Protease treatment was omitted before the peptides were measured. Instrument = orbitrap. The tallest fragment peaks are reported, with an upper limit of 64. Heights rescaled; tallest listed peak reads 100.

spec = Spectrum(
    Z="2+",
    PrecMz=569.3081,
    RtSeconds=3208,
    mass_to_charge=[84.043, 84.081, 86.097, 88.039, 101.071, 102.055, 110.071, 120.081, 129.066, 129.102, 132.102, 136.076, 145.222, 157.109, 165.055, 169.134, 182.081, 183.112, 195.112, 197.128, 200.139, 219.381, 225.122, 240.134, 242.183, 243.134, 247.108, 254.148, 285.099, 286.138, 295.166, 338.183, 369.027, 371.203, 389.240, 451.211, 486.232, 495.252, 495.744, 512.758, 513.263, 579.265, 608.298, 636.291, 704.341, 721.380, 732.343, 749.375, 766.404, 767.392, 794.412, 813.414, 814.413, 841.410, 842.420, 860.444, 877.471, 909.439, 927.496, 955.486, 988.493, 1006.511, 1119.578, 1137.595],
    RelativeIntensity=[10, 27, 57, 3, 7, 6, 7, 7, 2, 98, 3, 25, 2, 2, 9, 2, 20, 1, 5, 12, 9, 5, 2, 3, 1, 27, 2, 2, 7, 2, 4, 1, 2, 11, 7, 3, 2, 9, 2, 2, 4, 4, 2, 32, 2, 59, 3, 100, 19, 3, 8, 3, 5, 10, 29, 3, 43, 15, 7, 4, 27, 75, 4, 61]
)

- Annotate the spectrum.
  132.102 -> y(1)+ +L; 389.240 -> y(3)+ +KE; 451.211 -> b(3)+ +RYM; 579.265 -> b(4)+ +Q; 636.291 -> b(5)+ +G; 749.375 -> b(6)+ +L; 877.471 -> b(7)+ +K; 1006.511 -> b(8)+ +E; 243.134 -> y(2)-H2O+; 732.343 -> b(6)-NH3+; 860.444 -> b(7)-NH3+; 988.493 -> b(8)-H2O+; 608.298 -> a(5)+; 721.380 -> a(6)+; 84.043 -> E-H2O immonium; 84.081 -> K-NH3 immonium; 86.097 -> L/I immonium; 101.071 -> Q immonium; 102.055 -> E immonium; 136.076 -> Y immonium

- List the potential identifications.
  RYMQGLKEL, secure, 99%

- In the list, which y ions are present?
  y1 and y3.